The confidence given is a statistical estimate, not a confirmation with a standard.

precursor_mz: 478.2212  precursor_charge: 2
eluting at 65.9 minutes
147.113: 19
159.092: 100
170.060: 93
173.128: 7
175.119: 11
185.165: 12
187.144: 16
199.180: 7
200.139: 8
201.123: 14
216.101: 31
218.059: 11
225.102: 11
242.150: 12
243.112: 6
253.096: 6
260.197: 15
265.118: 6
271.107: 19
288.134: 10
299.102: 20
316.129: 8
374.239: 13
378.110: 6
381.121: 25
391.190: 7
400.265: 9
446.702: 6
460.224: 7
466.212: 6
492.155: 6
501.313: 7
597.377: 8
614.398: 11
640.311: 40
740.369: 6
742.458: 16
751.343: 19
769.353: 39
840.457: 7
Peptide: WEYCNLK (secure)
PTMs: none; Molecular formula: C44H62N10O12S; Calculated monoisotopic mass: 954.4269 Da; Mass error: +0.9 ppm; Organism: Rattus norvegicus; Observed mass: 954.428 Da; Residues the ladder does not order: Y3-C4
Marked peaks: y1 = 147.113, y2 = 260.197, y3 = 374.239, y5 = 640.311, y6 = 769.353, b2 = 316.129, y4-17 = 460.224, y6-18 = 751.343, a2 = 288.134, internal-YCN = 381.121, immonium W = 159.092

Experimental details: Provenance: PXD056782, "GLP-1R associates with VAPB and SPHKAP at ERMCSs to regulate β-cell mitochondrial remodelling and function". The sample is from Rattus norvegicus. Sample details: material: beta cell line (insulinoma cells); extract: anti-FLAG co-immunoprecipitate, on-bead tryptic digest. Proteins were digested with trypsin. Mass spectrometer Q Exactive, fragmentation HCD.